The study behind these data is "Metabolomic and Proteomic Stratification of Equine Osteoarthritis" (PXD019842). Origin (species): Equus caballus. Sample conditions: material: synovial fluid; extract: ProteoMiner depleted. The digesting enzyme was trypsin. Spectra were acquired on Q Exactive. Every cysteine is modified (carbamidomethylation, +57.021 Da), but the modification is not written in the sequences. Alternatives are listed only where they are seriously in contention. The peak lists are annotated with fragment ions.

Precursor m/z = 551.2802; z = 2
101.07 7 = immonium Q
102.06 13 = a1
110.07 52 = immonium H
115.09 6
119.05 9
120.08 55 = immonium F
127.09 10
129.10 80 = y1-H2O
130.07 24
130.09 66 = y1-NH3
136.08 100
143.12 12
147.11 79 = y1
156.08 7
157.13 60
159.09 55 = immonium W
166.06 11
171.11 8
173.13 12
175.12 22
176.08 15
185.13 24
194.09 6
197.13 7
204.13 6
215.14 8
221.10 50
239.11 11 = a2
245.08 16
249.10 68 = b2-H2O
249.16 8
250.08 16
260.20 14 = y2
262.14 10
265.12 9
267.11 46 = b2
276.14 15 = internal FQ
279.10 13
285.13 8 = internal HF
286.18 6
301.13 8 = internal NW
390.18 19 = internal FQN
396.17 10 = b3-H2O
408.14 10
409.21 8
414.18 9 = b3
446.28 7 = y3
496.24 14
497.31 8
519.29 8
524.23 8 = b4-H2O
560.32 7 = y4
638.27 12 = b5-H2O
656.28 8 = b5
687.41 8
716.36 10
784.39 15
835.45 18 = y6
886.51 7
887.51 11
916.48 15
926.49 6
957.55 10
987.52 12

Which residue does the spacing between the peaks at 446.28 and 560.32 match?
The residue matching the gap of 114.04 is asparagine (N), residue mass 114.04.

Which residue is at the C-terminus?
K, lysine.

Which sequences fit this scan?
EHFQNWLK
Match confidence: confident

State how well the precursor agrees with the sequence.
The mass error is +5.0 ppm, as the calculated m/z is 551.2774.

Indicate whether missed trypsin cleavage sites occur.
No.

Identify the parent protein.
Transgelin (TAGLN2, F6QXN5), residues 70 to 77.